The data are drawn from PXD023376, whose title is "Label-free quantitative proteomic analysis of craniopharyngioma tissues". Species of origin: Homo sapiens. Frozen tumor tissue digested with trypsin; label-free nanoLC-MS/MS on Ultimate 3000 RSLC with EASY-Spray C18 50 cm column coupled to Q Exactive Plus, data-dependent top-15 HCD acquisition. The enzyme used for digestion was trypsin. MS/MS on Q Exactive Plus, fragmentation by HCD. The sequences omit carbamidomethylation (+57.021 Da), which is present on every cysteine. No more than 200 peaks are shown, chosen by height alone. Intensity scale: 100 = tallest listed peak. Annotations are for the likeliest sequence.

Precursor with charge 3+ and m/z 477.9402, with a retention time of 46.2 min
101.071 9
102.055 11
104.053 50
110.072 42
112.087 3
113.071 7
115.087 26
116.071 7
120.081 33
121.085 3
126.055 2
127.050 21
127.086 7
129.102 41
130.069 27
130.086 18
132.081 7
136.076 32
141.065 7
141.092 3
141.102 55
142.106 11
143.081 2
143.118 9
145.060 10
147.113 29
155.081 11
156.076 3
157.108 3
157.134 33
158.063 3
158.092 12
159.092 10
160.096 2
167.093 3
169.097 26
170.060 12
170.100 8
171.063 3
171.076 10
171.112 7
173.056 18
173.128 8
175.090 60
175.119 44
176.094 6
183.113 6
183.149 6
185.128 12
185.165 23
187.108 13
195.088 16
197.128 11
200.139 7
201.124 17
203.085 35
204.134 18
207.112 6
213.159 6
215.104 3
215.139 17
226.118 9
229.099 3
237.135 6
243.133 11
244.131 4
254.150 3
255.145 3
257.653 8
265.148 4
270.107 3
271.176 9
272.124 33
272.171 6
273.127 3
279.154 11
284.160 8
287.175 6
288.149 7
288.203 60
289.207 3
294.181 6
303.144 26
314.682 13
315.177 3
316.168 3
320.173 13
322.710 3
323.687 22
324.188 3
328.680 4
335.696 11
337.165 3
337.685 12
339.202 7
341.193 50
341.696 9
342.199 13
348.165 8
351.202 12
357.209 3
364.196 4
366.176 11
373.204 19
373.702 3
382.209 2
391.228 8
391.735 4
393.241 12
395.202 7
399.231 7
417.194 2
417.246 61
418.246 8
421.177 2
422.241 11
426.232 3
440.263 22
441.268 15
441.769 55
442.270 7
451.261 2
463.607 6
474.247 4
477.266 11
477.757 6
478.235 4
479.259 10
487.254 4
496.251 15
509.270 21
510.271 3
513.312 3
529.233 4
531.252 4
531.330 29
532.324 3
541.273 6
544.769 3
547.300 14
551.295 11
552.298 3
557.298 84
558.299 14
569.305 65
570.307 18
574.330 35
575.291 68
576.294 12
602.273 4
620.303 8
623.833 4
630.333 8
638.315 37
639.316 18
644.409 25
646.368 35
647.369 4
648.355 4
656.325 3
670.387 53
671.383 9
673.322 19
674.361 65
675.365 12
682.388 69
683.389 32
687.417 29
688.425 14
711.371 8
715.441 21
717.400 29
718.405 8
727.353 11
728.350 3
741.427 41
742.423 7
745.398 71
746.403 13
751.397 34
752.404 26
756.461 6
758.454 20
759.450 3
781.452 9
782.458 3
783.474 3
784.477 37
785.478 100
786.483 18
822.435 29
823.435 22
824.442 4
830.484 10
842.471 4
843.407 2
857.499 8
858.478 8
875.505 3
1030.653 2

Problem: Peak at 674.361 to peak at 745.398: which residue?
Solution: Here the gap is 71.037, a match for alanine (A) with its residue mass of 71.037.

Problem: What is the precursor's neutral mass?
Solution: Result 1430.799 Da; calc: (m/z − 1.00728) × 3.

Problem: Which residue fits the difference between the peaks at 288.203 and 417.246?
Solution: The difference is 129.043, which corresponds to glutamate (E), residue mass 129.043.

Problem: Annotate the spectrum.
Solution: 175.119 (y1 +R) | 288.203 (y2 +I) | 417.246 (y3 +E) | 574.330 (y4 +R[Deamidated]) | 687.417 (y5 +L) | 758.454 (y6 +A) | 339.202 (y9³⁺ +GTV) | 320.173 (b2 +YR) | 474.247 (b4 +PG) | 575.291 (b5 +T) | 288.149 (b5²⁺) | 674.361 (b6 +V) | 337.685 (b6²⁺) | 745.398 (b7 +A) | 373.204 (b7²⁺) | 858.478 (b8 +L) | 157.108 (y1-H2O) | 158.092 (y1-NH3) | 271.176 (y2-NH3) | 399.231 (y3-H2O) | 557.298 (y4-NH3) | 279.154 (y4-NH3²⁺) | 670.387 (y5-NH3) | 335.696 (y5-NH3²⁺) | 741.427 (y6-NH3) | 303.144 (b2-NH3) | 328.680 (b6-H2O²⁺) | 364.196 (b7-H2O²⁺) | 547.300 (a5) | 646.368 (a6) | 717.400 (a7) | 830.484 (a8) | 426.232 (int PGTVA) | 102.055 (E immonium) | 112.087 (R-NH3 immonium) | 136.076 (Y immonium) | 289.207 (y2 13C) | 418.246 (y3 13C) | 558.299 (y4-NH3 13C) | 576.294 (b5 13C) | 647.369 (a6 13C) | 675.365 (b6 13C) | 688.425 (y5 13C) | 718.405 (a7 13C) | 746.403 (b7 13C)

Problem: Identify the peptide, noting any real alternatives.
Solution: YRPGTVALR[Deamidated]EIR
Estimated probability: 0.90